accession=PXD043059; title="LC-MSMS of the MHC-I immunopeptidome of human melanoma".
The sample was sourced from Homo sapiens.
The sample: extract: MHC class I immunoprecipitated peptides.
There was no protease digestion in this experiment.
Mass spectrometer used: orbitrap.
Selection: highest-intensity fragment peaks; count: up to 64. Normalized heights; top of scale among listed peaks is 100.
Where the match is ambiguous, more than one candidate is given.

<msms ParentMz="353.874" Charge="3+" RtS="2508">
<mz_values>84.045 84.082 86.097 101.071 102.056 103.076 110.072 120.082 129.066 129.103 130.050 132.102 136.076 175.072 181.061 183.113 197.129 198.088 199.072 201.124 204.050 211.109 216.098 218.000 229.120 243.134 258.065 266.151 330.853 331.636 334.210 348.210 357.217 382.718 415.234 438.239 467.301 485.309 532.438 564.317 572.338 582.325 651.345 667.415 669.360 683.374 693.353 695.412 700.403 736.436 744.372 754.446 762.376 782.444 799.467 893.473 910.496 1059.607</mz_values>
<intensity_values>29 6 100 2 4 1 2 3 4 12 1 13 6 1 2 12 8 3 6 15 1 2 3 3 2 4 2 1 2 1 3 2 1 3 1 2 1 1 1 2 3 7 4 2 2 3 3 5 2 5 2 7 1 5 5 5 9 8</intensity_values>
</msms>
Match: EVKKDLSQL (98%)
Monoisotopic mass: 1058.5972 Da
Intensity explained: 63%
Cleavages seen: 4 of 8
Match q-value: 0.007
Taxon: Homo sapiens
Ion assignments:
84.045 immonium E-H2O
84.082 immonium K-NH3
86.097 immonium L/I
101.071 immonium Q
102.056 a1+
132.102 y1+
198.088 internal SQ-H2O
201.124 a2+
211.109 b2-H2O+
216.098 internal SQ
229.120 b2+
243.134 y2-NH3+
348.210 b6-H2O++
357.217 b3+
467.301 b4-H2O+
485.309 b4+
582.325 b5-H2O+
695.412 b6-H2O+
782.444 b7-H2O+
910.496 b8-H2O+
1059.607 precursor+